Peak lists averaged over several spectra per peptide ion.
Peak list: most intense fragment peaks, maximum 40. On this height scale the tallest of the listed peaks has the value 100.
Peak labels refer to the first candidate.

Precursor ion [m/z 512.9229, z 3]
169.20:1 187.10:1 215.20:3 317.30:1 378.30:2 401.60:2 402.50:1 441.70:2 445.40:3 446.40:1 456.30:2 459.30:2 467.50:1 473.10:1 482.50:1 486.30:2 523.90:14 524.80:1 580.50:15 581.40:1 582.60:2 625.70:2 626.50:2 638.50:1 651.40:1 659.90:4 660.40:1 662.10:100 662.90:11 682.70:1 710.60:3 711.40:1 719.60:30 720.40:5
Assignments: b2+ 215.20, y8++ 523.90, y9++ 580.50, y10++ 662.10, y11++ 719.60
Proposed sequence: VDYLEDQERLEK, 99%
Modified residues: none
Theoretical neutral mass: 1535.7468 Da
Share of listed intensity explained: 73%
Cleavages seen: 4 of 11

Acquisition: The sample analysed here came from Schizosaccharomyces pombe. Dissociation method: CID. Expect fragment mass errors of up to 0.5 m/z.